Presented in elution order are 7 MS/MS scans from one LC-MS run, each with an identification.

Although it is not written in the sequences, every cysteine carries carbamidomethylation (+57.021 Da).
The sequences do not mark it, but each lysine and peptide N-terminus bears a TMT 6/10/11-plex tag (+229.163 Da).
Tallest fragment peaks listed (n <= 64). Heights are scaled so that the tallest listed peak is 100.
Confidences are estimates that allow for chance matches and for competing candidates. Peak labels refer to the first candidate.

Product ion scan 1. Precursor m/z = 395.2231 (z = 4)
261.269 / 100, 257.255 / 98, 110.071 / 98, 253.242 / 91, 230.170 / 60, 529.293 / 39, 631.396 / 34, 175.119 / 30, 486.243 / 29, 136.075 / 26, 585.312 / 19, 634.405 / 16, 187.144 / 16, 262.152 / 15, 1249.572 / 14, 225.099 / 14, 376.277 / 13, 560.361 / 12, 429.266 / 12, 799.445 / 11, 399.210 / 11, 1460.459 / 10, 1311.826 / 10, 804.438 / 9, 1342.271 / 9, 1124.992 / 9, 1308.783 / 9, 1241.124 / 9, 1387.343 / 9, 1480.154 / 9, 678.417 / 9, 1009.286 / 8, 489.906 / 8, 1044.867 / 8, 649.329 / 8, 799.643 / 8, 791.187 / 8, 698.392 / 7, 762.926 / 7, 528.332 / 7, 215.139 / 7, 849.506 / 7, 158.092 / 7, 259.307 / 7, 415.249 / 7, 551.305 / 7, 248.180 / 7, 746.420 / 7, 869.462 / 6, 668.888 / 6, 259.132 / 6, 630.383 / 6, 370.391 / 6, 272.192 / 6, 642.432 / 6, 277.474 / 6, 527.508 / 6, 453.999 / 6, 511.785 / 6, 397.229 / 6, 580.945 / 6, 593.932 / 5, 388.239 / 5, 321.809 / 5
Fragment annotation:
110.071 Imm-H
158.092 y1-NH3
175.119 y1
230.170 intact tag
262.152 y2
399.210 y3
415.249 b2
486.243 y4
529.293 b3
585.312 y5
649.329 b4-NH3
698.392 y6
799.445 y7
Candidates, best first:
* QGNHITLVSHSR (confidence 0.99)
PTMs: only the fixed ones
Neutral mass: 1576.863 Da
Stretches of unproven order: Q1-G2, H4-I5

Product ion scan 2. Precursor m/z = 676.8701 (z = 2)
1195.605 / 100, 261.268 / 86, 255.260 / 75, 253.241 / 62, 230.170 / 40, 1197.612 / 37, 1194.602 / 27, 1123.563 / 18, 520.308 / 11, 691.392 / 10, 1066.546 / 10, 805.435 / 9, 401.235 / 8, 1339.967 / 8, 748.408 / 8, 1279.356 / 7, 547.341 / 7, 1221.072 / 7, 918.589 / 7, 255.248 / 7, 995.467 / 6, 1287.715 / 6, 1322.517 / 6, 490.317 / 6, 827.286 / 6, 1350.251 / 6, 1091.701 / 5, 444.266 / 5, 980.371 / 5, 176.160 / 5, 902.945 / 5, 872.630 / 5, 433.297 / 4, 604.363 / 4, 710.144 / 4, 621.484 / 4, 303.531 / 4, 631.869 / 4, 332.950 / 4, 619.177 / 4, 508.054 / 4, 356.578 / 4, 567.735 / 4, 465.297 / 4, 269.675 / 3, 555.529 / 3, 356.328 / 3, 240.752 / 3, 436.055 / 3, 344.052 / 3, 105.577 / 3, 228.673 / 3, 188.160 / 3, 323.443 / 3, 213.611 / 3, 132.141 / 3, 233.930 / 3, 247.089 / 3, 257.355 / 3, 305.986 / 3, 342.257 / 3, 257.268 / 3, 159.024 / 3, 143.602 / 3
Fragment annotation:
230.170 intact tag
401.235 b3
433.297 y2
490.317 y3
547.341 y4
604.363 y5
691.392 y6
748.408 y7
805.435 y8
1066.546 y11
Candidates, best first:
* GGGFGGSGGGGK (confidence 0.90)
PTMs: only the fixed ones
Neutral mass: 1351.726 Da
Stretches of unproven order: G11-K12

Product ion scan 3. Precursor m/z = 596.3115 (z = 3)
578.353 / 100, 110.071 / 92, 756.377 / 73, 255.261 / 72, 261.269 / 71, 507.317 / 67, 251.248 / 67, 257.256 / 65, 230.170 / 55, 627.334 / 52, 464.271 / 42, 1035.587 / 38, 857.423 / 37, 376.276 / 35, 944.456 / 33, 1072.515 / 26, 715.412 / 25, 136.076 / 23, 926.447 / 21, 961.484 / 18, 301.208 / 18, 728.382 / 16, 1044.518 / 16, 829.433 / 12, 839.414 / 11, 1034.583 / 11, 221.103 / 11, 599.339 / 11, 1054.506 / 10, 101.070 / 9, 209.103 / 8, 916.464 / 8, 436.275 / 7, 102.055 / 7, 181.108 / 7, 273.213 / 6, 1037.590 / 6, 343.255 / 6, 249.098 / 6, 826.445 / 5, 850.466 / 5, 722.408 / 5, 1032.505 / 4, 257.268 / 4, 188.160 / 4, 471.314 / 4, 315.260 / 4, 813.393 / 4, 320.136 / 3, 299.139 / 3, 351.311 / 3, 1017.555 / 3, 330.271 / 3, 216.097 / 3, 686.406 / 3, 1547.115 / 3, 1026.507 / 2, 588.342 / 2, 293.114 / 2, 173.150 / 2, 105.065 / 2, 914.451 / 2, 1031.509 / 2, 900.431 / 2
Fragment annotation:
101.070 Imm-Q
102.055 Imm-E
110.071 Imm-H
136.076 Imm-Y
181.108 HA-CO internal
209.103 HA internal
216.097 SQ internal
230.170 intact tag
273.213 a1
293.114 YE internal
301.208 b1
376.276 y1
436.275 a2
464.271 b2
507.317 y2
578.353 y3
599.339 a3
627.334 b3
715.412 y4
728.382 a4
756.377 b4
826.445 y5-NH3
829.433 a5
839.414 b5-H2O
857.423 b5
916.464 a6
926.447 b6-H2O
944.456 b6
1044.518 a7
1054.506 b7-H2O
1072.515 b7
Candidates, best first:
* AYYETSQHAMK (confidence 0.99)
PTMs: only the fixed ones
Neutral mass: 1785.913 Da
Stretches of unproven order: none

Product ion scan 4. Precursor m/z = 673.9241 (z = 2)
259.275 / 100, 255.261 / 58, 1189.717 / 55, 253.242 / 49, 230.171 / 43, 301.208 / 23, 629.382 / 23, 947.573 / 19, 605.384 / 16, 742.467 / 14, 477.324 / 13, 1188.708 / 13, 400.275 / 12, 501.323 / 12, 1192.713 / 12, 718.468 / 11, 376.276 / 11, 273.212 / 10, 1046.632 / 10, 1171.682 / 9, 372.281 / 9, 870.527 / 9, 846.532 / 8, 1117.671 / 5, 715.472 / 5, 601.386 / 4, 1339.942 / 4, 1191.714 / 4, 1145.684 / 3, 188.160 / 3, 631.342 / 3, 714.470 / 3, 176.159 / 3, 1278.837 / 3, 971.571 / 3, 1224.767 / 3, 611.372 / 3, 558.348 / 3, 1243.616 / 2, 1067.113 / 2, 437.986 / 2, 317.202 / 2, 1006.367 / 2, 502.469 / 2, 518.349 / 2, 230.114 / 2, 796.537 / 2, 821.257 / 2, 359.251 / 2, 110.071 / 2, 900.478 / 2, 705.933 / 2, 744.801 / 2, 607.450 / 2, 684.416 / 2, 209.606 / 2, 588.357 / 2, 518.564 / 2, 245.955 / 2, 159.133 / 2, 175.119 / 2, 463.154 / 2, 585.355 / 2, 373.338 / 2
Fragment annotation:
230.171 intact tag
273.212 a1
301.208 b1
359.251 y1-NH3
372.281 a2
376.276 y1
400.275 b2
477.324 y2
501.323 b3
588.357 y3-NH3
601.386 a4
605.384 y3
611.372 b4-H2O
629.382 b4
714.470 a5
718.468 y4
742.467 b5
846.532 y5
870.527 b6
947.573 y6
971.571 b7
Candidates, best first:
* AVTQIQTK (confidence 0.99)
PTMs: only the fixed ones
Neutral mass: 1345.834 Da
Stretches of unproven order: none

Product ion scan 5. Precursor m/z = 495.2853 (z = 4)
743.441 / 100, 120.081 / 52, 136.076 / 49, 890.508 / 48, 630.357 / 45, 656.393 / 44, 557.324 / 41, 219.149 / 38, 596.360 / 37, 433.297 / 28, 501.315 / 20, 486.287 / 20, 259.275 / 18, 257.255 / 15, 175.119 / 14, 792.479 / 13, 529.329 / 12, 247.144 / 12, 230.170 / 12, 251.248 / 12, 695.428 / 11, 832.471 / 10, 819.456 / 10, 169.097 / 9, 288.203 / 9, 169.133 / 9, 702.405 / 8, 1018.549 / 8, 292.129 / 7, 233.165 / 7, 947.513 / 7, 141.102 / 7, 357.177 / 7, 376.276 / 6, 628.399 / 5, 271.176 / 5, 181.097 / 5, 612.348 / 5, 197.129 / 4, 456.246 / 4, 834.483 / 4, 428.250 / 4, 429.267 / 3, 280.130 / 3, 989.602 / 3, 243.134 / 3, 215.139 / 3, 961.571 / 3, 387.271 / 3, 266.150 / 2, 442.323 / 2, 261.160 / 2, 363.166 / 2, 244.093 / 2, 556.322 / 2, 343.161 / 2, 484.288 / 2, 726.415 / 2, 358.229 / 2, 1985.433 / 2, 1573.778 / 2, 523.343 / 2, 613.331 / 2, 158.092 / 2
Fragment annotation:
136.076 Imm-Y
230.170 intact tag
266.150 PAP internal
358.229 b2
363.166 YQA internal
376.276 y1
429.267 b3
433.297 y2
486.287 b4
529.329 a5
557.324 b5
596.360 y3
628.399 a6
656.393 b6
695.428 y4
792.479 y5
819.456 b7
947.513 b8
1018.549 b9
Candidates, best first:
* GAAGAVYQAPAPVYGK (confidence 0.99)
PTMs: only the fixed ones
Neutral mass: 1977.112 Da
Stretches of unproven order: G1-A2, P10-A11

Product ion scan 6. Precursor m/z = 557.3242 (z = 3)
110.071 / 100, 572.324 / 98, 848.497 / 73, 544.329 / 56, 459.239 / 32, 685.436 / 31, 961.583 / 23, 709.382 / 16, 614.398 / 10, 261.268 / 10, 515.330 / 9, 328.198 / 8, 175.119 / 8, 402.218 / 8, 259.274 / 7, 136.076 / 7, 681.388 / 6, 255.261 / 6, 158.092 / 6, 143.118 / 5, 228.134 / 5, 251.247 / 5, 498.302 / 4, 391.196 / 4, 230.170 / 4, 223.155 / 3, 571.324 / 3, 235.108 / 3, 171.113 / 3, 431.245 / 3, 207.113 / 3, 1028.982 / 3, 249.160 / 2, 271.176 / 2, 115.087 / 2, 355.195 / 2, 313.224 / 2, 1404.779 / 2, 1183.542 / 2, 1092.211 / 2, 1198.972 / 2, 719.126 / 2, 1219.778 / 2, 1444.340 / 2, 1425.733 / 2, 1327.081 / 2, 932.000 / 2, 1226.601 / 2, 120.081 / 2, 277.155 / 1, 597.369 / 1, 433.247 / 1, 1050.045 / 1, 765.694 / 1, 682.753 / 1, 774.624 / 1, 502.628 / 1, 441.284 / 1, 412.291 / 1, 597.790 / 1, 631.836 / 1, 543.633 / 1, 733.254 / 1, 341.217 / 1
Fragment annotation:
110.071 Imm-H
136.076 Imm-Y
143.118 GI-CO internal
158.092 y1-NH3
171.113 GI internal
175.119 y1
207.113 YA-CO internal
228.134 AVG internal
230.170 intact tag
235.108 YA internal
249.160 IY-CO internal
271.176 y2-NH3
277.155 IY internal
328.198 y3-NH3
341.217 AVGI internal
355.195 b5^2
391.196 YAVG internal
402.218 b2
431.245 a3
441.284 y4-NH3
459.239 b3
498.302 y5-NH3
515.330 y5
544.329 a4
572.324 b4
597.369 y6-NH3
614.398 y6
681.388 a5
685.436 y7
709.382 b5
848.497 y8
961.583 y9
Candidates, best first:
* GDGIHIYAVGIGLR (confidence 0.99)
PTMs: only the fixed ones
Neutral mass: 1668.951 Da
Stretches of unproven order: G1-D2, G10-L13

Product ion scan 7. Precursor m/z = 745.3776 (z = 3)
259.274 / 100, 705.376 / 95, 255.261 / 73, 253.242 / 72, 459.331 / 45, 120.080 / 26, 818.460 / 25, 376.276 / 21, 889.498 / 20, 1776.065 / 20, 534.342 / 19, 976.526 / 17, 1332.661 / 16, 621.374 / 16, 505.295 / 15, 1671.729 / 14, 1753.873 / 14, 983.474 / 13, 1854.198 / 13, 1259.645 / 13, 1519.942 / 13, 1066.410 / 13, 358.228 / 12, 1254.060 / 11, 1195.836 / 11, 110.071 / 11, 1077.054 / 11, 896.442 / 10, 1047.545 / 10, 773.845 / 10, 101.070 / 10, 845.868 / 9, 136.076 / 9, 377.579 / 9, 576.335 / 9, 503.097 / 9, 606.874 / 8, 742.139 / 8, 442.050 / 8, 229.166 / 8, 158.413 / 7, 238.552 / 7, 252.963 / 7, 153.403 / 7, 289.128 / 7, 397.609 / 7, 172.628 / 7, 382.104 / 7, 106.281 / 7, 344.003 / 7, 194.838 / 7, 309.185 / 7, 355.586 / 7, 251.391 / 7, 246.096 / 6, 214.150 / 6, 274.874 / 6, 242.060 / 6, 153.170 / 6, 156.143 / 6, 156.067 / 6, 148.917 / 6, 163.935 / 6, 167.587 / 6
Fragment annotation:
101.070 Imm-Q
120.080 Imm-F
358.228 b1
376.276 y1
505.295 b2
534.342 y3
576.335 b3
621.374 y4
705.376 b4
818.460 b5
889.498 b6
896.442 y6
976.526 b7
983.474 y7
Candidates, best first:
* QFAELASQFSDCSSAK (confidence 0.99)
PTMs: only the fixed ones
Neutral mass: 2233.111 Da
Stretches of unproven order: Q8-F9, D11-C12, S14-A15

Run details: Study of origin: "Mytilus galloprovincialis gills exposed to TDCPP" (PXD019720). Species: Mytilus galloprovincialis. Conditions of this sample: run type: fraction series; material: gills; mixed conditions: control, solvent control (acetone) and TDCPP 10 µg/L at 7 and 28 days; extract: high pH reversed-phase peptide fraction; fraction: fraction 6. Proteolysis was carried out with trypsin. Mass spectrometer used: LTQ Orbitrap Elite.